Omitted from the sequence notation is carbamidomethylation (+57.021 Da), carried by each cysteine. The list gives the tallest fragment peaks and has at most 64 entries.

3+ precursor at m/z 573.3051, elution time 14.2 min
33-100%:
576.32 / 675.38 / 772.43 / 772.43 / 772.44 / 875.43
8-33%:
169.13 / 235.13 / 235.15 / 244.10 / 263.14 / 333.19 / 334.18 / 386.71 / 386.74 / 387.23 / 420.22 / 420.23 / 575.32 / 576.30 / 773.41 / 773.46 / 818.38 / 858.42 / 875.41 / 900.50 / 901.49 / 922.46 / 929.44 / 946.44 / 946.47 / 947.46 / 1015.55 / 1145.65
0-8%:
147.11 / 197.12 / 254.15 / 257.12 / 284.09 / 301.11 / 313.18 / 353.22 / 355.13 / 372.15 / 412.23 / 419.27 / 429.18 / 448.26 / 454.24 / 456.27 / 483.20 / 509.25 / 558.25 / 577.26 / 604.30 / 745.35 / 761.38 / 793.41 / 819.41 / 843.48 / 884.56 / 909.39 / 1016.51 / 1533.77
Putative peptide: VYALQQDGAPVGVSWK
Certainty: very high, 99%
Elemental formula: C79H120N20O23 | Calculated monoisotopic mass: 1716.8835 Da | Error: +5.8 ppm | Share of listed intensity explained: 39% | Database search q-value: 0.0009 | Order not fixed by the main ion series: V1-Y2, L4-Q5, Q6-D7, G12-V13
Fragment assignments:
147.11  y1
333.19  y2
420.22  y3
576.32  y5
675.38  y6
772.43  y7
843.48  y8
900.50  y9
263.14  b2
334.18  b3
575.32  b5
875.43  b8
946.47  b9
929.44  b9-NH3
235.15  a2
254.15  int. PVG
301.11  int. QDG
353.22  int. PVGV
372.15  int. QQD

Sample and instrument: Organism(s): Pseudomonas syringae. Protein digestion was performed with trypsin. Recorded on TripleTOF 5600.